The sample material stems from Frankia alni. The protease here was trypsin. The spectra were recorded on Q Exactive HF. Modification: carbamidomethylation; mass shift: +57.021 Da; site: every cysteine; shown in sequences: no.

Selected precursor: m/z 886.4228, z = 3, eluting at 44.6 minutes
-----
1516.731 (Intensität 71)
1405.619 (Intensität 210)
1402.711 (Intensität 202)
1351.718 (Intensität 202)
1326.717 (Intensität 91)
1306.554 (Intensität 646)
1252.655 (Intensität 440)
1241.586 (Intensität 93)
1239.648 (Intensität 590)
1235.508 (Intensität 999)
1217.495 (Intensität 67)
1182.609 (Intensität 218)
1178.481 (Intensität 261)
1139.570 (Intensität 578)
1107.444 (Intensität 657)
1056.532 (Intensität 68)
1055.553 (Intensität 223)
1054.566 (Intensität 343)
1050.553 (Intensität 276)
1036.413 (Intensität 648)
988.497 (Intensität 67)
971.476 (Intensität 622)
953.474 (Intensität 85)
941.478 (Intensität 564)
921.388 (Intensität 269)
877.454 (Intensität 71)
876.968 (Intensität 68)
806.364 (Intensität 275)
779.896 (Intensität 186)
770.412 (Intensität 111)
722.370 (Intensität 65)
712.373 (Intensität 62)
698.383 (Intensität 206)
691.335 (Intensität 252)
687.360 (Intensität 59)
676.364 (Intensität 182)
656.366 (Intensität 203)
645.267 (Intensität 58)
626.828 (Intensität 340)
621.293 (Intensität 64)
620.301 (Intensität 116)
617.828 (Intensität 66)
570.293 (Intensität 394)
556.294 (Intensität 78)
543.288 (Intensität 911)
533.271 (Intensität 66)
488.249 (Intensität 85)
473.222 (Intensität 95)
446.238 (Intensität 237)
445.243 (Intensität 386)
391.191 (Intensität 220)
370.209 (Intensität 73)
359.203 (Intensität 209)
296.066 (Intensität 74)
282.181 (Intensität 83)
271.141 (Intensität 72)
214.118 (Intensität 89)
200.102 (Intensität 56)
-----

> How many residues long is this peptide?
Residue count: 26.

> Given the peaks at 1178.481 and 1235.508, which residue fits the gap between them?
The spacing of 57.027 matches glycine (G), whose residue mass is 57.021.

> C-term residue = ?
Arginine, symbol R.

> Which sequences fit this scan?
1) ERELGITGDPALVAGAADDDATQSER [99%]

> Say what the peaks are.
200.102 = AGA internal, 271.141 = AGAA internal, 282.181 = PAL internal, 391.191 = y3+, 570.293 = b11++, 617.828 = b12-H2O++, 620.301 = y5+, 626.828 = b12++, 645.267 = y13-NH3++, 676.364 = b13++, 691.335 = y6+, 698.383 = b6+, 806.364 = y7+, 921.388 = y8+, 953.474 = b9-H2O+, 971.476 = b9+, 1036.413 = y9+, 1107.444 = y10+, 1139.570 = b11+, 1178.481 = y11+, 1217.495 = y12-H2O+, 1235.508 = y12+, 1252.655 = b12+, 1306.554 = y13+, 1351.718 = b13+, 1405.619 = y14+

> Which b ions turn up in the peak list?
b6, b9, b11, b12 and b13.